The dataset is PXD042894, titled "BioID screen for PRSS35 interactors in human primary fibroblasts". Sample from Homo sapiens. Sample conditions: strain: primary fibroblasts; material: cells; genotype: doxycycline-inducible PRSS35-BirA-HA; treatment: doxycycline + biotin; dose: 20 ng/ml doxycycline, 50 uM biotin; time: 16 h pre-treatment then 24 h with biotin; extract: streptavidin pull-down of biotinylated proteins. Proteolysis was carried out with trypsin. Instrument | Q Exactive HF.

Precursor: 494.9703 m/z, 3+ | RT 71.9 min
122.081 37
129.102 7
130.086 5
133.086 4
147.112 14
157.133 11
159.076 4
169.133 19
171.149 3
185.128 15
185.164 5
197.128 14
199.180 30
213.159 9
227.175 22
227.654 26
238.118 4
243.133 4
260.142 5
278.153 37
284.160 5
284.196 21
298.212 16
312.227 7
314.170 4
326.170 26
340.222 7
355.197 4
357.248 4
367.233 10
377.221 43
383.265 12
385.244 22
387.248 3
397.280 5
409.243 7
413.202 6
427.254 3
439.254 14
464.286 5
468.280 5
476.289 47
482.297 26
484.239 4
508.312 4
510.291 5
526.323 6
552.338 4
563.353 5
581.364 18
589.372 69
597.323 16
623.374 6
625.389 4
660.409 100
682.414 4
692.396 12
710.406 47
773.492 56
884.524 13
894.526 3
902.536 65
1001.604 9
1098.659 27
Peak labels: 129.10 is y(1)-H2O; 130.09 is y(1)-NH3; 147.11 is y(1); 157.13 is int(LA-CO); 159.08 is int(AS); 169.13 is int(PV-CO); 185.13 is int(LA); 185.16 is int(LV-CO); 197.13 is int(PV); 199.18 is a(2); 213.16 is int(LV); 227.18 is b(2); 243.13 is int(EL); 260.14 is y(2)-H2O; 278.15 is y(2); 284.16 is int(SPV); 284.20 is int(ALV); 298.21 is b(3); 312.23 is int(LVV); 314.17 is int(ELA); 326.17 is int(PVE); 355.20 is int(ASPV); 357.25 is a(4); 367.23 is b(4)-H2O; 377.22 is y(3); 383.27 is int(ALVV); 385.24 is b(4); 387.25 is y(7)^2+; 397.28 is int(LALV); 413.20 is int(SPVE); 427.25 is int(ELAL); 439.25 is int(PVEL); 464.29 is b(5)-H2O; 476.29 is y(4); 482.30 is b(5); 510.29 is int(PVELA); 563.35 is b(6)-H2O; 581.36 is b(6); 589.37 is y(5); 623.37 is int(PVELAL); 660.41 is y(6); 682.41 is a(7); 692.40 is b(7)-H2O; 710.41 is b(7); 773.49 is y(7); 884.52 is y(8)-H2O; 894.53 is b(9); 902.54 is y(8); 1001.60 is y(9); 1098.66 is y(10)
Match: ILASPVELALVVMK
Estimated probability: 99%
Formula: C69H123N15O18S
Precursor error: -0.0 ppm
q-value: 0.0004
Protein match: UDP-glucose:glycoprotein glucosyltransferase 1 (UGGT1, Q9NYU2)
Order taken from the database: none